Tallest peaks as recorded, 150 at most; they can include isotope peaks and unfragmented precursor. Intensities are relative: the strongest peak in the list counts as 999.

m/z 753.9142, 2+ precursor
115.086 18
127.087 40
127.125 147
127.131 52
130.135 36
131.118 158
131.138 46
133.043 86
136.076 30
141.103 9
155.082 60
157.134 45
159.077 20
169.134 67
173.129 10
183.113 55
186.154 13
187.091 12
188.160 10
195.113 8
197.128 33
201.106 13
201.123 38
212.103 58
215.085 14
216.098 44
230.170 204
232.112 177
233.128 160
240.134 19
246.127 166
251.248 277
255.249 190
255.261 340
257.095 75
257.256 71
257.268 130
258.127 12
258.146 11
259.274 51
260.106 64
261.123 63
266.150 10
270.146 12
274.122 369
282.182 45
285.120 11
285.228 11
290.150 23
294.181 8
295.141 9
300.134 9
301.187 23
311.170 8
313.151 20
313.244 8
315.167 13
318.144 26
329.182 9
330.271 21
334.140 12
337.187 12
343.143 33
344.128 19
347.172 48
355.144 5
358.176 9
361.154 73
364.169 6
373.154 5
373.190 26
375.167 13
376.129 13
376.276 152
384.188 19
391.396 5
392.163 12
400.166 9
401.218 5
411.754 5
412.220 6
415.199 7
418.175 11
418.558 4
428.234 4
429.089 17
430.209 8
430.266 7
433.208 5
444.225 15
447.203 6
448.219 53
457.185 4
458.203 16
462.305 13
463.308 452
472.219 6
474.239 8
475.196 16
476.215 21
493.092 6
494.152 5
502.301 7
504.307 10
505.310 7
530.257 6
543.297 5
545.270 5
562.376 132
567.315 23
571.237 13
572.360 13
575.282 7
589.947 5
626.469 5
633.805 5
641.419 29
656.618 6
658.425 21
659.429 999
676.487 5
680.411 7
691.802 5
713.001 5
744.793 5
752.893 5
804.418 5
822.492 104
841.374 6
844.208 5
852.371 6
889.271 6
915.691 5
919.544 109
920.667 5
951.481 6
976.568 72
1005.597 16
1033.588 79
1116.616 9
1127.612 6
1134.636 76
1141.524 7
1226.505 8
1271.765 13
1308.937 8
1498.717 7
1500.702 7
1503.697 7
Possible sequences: {"IC(+57.02)VTGGPYPVSK(+229.16)": "very strong"}
Modifications: carbamidomethylation on C2 and a TMT 6/10/11-plex tag on K12; Error: +1.6 ppm; Intensity explained: 66%; Residues whose order the peaks leave open: I1-C2
Assignments: 127.087 [internal-GP-CO], 127.125 [reporter ion], 127.131 [reporter ion], 130.135 [reporter ion], 131.138 [reporter ion], 133.043 [Imm-C(cam)], 136.076 [Imm-Y], 155.082 [internal-GP], 159.077 [internal-TG], 169.134 [internal-PV-CO], 173.129 [internal-VT-CO], 183.113 [internal-VT-H2O], 197.128 [internal-PV], 201.123 [internal-VT], 212.103 [internal-GGP], 216.098 [internal-TGG], 230.170 [tag ion], 232.112 [internal-C(+57.02)V-CO], 233.128 [internal-PY-CO], 240.134 [internal-VTG-H2O], 246.127 [a2], 258.146 [internal-VTG], 260.106 [internal-C(+57.02)V], 261.123 [internal-PY], 274.122 [b2], 313.151 [internal-TGGP], 315.167 [internal-VTGG], 318.144 [internal-GPY], 343.143 [internal-C(+57.02)VT-H2O], 358.176 [internal-PYP], 361.154 [internal-C(+57.02)VT], 373.190 [b3], 375.167 [internal-GGPY], 376.276 [y1], 415.199 [internal-GPYP], 418.175 [internal-C(+57.02)VTG], 463.308 [y2], 474.239 [b4], 562.376 [y3], 641.419 [y4-H2O], 659.429 [y4], 822.492 [y5], 919.544 [y6], 976.568 [y7], 1033.588 [y8], 1116.616 [y9-H2O], 1134.636 [y9]

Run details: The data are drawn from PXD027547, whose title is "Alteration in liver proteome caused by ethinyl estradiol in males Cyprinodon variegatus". Sample: Cyprinodon variegatus. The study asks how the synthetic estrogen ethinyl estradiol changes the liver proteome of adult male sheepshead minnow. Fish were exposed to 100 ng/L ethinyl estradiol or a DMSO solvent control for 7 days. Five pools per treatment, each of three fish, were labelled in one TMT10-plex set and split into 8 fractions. Sample details: run type: fraction series; material: liver; sex: male; TMT mix: 5 ethinyl estradiol 100 ng/L pools and 5 solvent control (DMSO) pools; time: 7 days exposure. The proteins underwent trypsin digestion. Measurements were performed with LTQ Orbitrap Elite as the instrument.